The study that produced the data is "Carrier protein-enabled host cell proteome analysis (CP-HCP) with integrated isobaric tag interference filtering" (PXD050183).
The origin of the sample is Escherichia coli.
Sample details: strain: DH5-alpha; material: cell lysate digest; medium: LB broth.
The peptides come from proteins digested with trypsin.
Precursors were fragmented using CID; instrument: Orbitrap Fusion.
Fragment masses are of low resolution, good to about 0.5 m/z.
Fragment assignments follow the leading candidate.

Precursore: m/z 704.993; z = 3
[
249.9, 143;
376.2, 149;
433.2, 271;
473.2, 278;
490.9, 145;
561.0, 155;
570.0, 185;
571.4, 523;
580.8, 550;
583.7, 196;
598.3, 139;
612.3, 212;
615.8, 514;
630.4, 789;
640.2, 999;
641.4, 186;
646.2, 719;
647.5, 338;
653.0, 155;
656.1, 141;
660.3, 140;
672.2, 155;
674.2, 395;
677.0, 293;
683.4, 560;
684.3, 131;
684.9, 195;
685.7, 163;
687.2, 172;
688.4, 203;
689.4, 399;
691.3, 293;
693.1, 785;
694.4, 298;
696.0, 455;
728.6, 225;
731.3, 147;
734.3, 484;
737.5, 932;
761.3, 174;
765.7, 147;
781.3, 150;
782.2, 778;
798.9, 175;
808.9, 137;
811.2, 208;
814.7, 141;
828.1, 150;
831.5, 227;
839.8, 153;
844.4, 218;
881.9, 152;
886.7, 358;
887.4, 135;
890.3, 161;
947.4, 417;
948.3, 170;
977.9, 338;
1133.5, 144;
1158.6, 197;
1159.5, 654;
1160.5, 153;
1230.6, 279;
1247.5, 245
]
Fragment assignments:
646.2: y5
761.3: y6
890.3: y7
947.4: y8
1133.5: y9
1247.5: y10
640.2: b3
490.9: b6++
583.7: b7++
677.0: b9++
734.3: b10++
811.2: b12++
612.3: b8++ or a3
737.5: y12++ or b4
641.4: b3 isotope
948.3: y8 isotope
Top hit: [+229.1629]-SWHPENWGEDGPWMR
Posterior probability: 99%
Could also be: nothing close
Protein: Phosphoribosylformylglycinamidine synthase (purL, Q8XA46)
Measured neutral mass: 2111.957 Da
Cleavage: one end was not made by the enzyme